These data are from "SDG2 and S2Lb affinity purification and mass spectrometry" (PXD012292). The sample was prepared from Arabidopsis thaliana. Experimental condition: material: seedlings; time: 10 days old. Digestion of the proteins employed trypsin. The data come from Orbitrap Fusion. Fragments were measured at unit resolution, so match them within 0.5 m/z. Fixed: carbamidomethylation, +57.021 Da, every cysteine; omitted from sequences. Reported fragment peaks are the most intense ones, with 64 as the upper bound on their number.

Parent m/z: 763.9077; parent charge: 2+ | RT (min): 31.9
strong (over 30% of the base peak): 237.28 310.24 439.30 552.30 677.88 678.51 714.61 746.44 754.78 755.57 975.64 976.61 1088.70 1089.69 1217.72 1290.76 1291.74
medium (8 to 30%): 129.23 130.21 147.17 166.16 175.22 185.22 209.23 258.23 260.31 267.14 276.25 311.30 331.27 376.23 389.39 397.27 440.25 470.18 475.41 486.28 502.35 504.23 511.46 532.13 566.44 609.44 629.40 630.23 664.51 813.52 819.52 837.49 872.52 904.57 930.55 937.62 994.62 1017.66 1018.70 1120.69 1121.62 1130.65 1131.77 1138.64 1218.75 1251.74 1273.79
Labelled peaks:
- y1-H2O, 129.23
- y1, 147.17
- y2-H2O, 258.23
- y2, 276.25
- b3, 310.24
- y3, 389.39
- b4, 439.30
- b4 isotope, 440.25
- b5, 552.30
- b6 or y11++, 609.44
- y12++, 677.88
- precursor-H2O++, 754.78
- y7 or b8-H2O, 819.52
- b8, 837.49
- y9, 975.64
- y9 isotope, 976.61
- y10, 1088.70
- y10 isotope, 1089.69
- b11-H2O, 1120.69
- b11-H2O isotope, 1121.62
- b11, 1138.64
- y11, 1217.72
- y11 isotope, 1218.75
- b12, 1251.74
Interpretation: TAHELGVETTVIEK, probability 0.99
Chemical formula: C66H111N17O24
Monoisotopic mass: 1525.7988 Da
Mass error: +1.3 ppm
Backbone bonds with an ion: 8 of 13
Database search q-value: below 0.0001
Order taken from the database: T1-A2, G6-E8, T9-V11